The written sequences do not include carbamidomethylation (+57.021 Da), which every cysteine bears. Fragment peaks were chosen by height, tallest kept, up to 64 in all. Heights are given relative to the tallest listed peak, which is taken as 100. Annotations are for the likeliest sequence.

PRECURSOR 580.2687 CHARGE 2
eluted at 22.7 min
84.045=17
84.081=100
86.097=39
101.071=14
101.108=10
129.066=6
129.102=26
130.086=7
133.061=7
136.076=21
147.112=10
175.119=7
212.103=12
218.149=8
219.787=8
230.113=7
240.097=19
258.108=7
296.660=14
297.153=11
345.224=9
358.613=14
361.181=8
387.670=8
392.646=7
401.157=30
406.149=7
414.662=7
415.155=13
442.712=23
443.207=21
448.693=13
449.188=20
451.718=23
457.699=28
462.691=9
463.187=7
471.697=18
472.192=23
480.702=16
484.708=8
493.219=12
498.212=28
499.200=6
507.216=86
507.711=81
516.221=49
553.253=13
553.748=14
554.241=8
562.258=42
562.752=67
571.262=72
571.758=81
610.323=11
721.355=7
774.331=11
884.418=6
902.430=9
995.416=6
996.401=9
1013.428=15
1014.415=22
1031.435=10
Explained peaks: nothing assigned
Peptide: none found
Measured neutral mass: 1158.523 Da

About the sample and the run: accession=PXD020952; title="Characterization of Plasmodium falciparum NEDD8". Species of origin: Plasmodium falciparum D10. The sample: strain: D10; material: asexual erythrocytic stage parasites (saponin-isolated); genotype: expressing HA-tagged PfNEDD8; treatment: anti-HA immunoprecipitation; medium: RPMI1640-albumax in human erythrocytes; time: asynchronous culture; extract: anti-HA immunoprecipitate, in-gel trypsin digest. Proteolysis: trypsin. Which instrument and fragmentation? Q Exactive HF and HCD.